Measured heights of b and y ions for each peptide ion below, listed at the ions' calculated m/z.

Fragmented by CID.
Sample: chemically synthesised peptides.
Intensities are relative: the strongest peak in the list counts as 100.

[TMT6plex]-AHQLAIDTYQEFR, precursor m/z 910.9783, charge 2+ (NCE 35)
301.207 (9) b1
322.187 (10) y2
432.269 (1) b6 2+
438.266 (15) b2
451.230 (1) y3
489.782 (2) b7 2+
540.306 (3) b8 2+
566.325 (28) b3
579.289 (3) y4
621.838 (1) b9 2+
679.409 (24) b4
685.867 (3) b10 2+
742.352 (7) y5
750.446 (33) b5
760.878 (12) y12 2+
823.922 (3) b12 2+
843.400 (100) y6
863.530 (22) b6
958.427 (26) y7
978.557 (71) b7
1071.510 (17) y8
1079.605 (3) b8
1142.548 (35) y9
1242.668 (3) b9
1255.632 (32) y10
1370.727 (4) b10
1383.690 (13) y11
1499.769 (12) b11
1520.749 (15) y12
1646.838 (6) b12

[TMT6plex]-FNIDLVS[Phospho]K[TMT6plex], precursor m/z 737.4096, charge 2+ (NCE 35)
376.276 (37) y1
377.239 (33) b1
378.217 (16) y4 2+
435.730 (1) y5 2+
491.282 (46) b2
492.272 (5) y6 2+
543.274 (9) y2
549.294 (7) y7 2+
604.366 (51) b3
642.343 (33) y3
719.393 (100) b4
755.427 (15) y4
832.477 (13) b5
870.453 (6) y5
931.545 (16) b6
983.538 (5) y6
1097.581 (5) y7
1098.543 (8) b7

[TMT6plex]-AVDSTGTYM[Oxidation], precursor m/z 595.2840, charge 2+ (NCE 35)
301.207 (2) b1
329.117 (38) y2
400.276 (6) b2
430.164 (9) y3
487.186 (10) y4
515.303 (8) b3
588.233 (8) y5
602.335 (5) b4
675.265 (4) y6
703.382 (15) b5
760.404 (9) b6
790.292 (5) y7
861.452 (54) b7
889.361 (1) y8
1024.515 (100) b8

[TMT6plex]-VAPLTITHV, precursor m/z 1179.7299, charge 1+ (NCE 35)
329.239 (1) b1
356.193 (2) y3
400.276 (13) b2
469.277 (1) y4
497.328 (2) b3
570.325 (4) y5
610.413 (15) b4
683.409 (6) y6
711.460 (47) b5
780.461 (49) y7
824.544 (60) b6
851.499 (36) y8
925.592 (78) b7
1062.651 (100) b8

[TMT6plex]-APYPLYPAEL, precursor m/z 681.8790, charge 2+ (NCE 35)
261.145 (1) y2
429.234 (64) y4
561.323 (11) b3
592.298 (11) y5
658.376 (2) b4
771.460 (14) b5
802.435 (10) y7
934.524 (100) b6
1062.551 (1) y9
1102.613 (4) b8

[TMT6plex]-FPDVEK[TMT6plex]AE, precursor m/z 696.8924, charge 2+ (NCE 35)
377.239 (42) b1
474.291 (1) b2
508.777 (4) y7 2+
576.355 (15) y3
587.847 (25) b6 2+
589.318 (57) b3
623.366 (27) b7 2+
705.398 (5) y4
804.466 (57) y5
817.429 (11) b5
919.493 (4) y6
1016.546 (100) y7